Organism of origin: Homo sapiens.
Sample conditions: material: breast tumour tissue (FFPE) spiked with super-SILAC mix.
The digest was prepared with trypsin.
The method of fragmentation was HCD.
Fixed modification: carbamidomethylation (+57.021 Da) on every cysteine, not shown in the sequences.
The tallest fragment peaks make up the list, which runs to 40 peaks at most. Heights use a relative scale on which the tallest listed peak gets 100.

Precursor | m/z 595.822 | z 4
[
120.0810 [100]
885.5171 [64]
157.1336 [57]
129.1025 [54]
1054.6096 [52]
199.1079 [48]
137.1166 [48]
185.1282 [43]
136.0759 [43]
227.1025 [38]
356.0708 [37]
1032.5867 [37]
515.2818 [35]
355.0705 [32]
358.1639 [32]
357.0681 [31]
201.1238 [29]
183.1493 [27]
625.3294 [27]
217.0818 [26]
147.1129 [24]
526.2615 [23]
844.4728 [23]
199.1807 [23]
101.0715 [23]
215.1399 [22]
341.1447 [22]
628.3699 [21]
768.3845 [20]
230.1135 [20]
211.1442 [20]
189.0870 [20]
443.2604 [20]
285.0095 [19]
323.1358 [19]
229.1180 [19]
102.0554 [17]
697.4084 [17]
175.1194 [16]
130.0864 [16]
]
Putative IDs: {"QTQVSVLPEGGETPLFKQFFK": "probable, 90%"}
Theoretical neutral mass: 2379.2474 Da
Share of listed intensity explained: 33%
Protein: Gelsolin (GSN, P06396)
Protein's organism: Homo sapiens
Observed mass: 2379.259 Da
What each peak is:
[
120.0810 [100] <imm F>
885.5171 [64] <?>
157.1336 [57] <?>
129.1025 [54] <y1-18>
1054.6096 [52] <y8>
199.1079 [48] <?>
137.1166 [48] <?>
185.1282 [43] <?>
136.0759 [43] <?>
227.1025 [38] <?>
356.0708 [37] <?>
1032.5867 [37] <?>
515.2818 [35] <?>
355.0705 [32] <?>
358.1639 [32] <?>
357.0681 [31] <?>
201.1238 [29] <?>
183.1493 [27] <?>
625.3294 [27] <b6-18>
217.0818 [26] <?>
147.1129 [24] <y1>
526.2615 [23] <b5-18>
844.4728 [23] <y6>
199.1807 [23] <?>
101.0715 [23] <a1>
215.1399 [22] <?>
341.1447 [22] <b3-17>
628.3699 [21] <?>
768.3845 [20] <?>
230.1135 [20] <b2>
211.1442 [20] <?>
189.0870 [20] <?>
443.2604 [20] <?>
285.0095 [19] <?>
323.1358 [19] <?>
229.1180 [19] <?>
102.0554 [17] <imm E>
697.4084 [17] <y5>
175.1194 [16] <?>
130.0864 [16] <y1-17>
]